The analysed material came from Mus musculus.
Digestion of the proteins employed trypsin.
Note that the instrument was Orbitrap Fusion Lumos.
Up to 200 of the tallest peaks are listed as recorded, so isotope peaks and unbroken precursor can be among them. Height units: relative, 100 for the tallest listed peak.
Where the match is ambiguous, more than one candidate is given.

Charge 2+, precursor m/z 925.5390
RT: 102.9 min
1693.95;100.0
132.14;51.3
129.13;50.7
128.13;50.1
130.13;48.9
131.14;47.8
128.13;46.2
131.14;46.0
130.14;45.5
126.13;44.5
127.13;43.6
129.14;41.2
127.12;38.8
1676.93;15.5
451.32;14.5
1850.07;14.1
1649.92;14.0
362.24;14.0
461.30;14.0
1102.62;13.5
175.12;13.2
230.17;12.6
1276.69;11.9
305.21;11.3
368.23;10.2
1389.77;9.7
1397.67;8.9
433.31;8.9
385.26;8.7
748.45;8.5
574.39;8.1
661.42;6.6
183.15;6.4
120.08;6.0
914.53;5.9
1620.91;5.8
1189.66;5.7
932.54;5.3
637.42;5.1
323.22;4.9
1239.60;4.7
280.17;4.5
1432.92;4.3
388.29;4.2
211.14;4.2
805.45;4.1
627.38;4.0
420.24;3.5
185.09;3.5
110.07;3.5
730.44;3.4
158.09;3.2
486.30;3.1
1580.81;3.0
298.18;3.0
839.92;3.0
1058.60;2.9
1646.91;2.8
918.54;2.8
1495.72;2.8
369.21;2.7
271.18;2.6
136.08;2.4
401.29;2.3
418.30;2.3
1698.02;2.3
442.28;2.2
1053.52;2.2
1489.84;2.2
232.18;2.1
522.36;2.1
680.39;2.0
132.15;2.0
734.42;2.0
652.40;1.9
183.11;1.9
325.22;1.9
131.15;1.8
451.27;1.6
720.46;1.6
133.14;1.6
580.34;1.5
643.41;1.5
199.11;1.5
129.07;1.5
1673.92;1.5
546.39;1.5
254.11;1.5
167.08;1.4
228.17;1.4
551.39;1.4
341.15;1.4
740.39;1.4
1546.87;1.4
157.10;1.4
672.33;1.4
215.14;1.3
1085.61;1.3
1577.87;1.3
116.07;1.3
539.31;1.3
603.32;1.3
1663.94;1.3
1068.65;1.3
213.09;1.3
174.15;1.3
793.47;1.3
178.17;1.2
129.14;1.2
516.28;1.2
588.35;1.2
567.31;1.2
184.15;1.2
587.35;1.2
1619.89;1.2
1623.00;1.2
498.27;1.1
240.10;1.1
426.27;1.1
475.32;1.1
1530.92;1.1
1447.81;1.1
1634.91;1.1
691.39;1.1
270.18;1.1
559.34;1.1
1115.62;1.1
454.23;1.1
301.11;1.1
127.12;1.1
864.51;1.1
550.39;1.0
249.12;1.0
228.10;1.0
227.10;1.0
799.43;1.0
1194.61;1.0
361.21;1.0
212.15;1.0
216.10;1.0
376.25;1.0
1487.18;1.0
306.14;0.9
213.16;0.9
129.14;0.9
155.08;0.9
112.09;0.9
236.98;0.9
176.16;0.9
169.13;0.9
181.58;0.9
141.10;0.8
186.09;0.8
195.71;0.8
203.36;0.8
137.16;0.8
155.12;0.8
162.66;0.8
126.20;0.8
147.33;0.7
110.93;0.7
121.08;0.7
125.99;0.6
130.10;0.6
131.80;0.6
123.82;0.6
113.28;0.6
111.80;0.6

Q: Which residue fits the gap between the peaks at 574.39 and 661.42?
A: The difference is 87.03, which corresponds to serine (S), residue mass 87.03.

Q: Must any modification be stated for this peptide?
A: Yes, it is modified: a TMTpro tag on the N-terminus.

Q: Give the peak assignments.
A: 175.12: y1 +R; 385.26: y3 +PI; 486.30: y4 +T; 587.35: y5 +T; 734.42: y6 +F; 805.45: y7 +A; 918.54: y8 +L; 1102.62: y10 +PS; 1189.66: y11 +S; 1276.69: y12 +S; 1389.77: y13 +L; 362.24: b1 +[+304.2071]-G; 461.30: b2 +V; 574.39: b3 +L; 661.42: b4 +S; 748.45: b5 +S; 932.54: b7 +PS; 158.09: y1-NH3; 271.18: y2-NH3; 368.23: y3-NH3; 643.41: b4-H2O; 730.44: b5-H2O; 914.53: b7-H2O; 1447.81: b12-H2O; 433.31: a2; 546.39: a3; 720.46: a5; 1850.07: prec; 280.17: int. PSL-H2O; 298.18: int. PSL; 369.21: int. PSLA; 516.28: int. PSLAF; 112.09: imm. R-NH3; 120.08: imm. F; 305.21: whole tag; 126.13: reporter; 127.12: reporter; 127.12: reporter; 127.13: reporter; 128.13: reporter; 128.13: reporter; 129.13: reporter; 129.14: reporter; 129.14: reporter; 129.14: reporter; 130.13: reporter; 130.14: reporter; 131.14: reporter; 131.14: reporter; 131.15: reporter; 132.14: reporter; 132.15: reporter; 133.14: reporter; 121.08: imm. F iso1

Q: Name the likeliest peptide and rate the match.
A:
- [+304.2071]-GVLSSPSLAFTTPIR - 0.99

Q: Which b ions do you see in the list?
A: b1, b2, b3, b4, b5 and b7.